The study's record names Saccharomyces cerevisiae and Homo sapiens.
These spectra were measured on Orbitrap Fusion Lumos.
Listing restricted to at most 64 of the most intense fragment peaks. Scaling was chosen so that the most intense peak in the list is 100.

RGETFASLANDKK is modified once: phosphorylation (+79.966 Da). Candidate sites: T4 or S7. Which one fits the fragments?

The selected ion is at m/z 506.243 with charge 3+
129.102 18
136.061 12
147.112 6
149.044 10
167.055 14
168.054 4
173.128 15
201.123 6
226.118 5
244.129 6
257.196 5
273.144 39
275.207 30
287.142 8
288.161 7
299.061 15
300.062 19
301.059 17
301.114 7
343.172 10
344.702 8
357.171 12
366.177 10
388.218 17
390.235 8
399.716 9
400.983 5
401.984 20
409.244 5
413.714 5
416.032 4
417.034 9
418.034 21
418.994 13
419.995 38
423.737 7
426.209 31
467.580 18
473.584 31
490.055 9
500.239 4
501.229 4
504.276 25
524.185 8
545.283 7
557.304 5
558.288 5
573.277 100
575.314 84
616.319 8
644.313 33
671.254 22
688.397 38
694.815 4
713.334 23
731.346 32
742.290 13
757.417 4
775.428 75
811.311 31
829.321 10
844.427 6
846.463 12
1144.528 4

The site is T4: RGET[+79.9663]FASLANDKK. Localization to T4 is in line with y7++ at 388.218, b5 at 671.254 and y7 at 775.428; localization to S7 is not.

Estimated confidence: 0.99
Ion assignments: 129.10 is y1-H2O | 147.11 is y1 | 173.13 is SL-CO internal | 201.12 is SL internal | 244.13 is y4-NH3++ | 257.20 is y2-H2O | 275.21 is y2 | 287.14 is b5-H3PO4++ | 288.16 is y5++ | 301.11 is AND internal | 343.17 is b3 | 344.70 is y6++ | 366.18 is b7-H3PO4++ | 388.22 is y7++ | 390.24 is y3 | 423.74 is y8++ | 426.21 is b4-H3PO4 | 473.58 is prec-H3PO4+++ | 500.24 is prec-H2O+++ | 504.28 is y4 | 524.19 is b4 | 557.30 is y5-H2O | 558.29 is y5-NH3 | 573.28 is b5-H3PO4 | 575.31 is y5 | 644.31 is b6-H3PO4 | 671.25 is b5 | 688.40 is y6 | 731.35 is b7-H3PO4 | 742.29 is b6 | 757.42 is y7-H2O | 775.43 is y7 | 811.31 is b7-H2O | 829.32 is b7 | 844.43 is b8-H3PO4 | 846.46 is y8 | 1144.53 is b11-H3PO4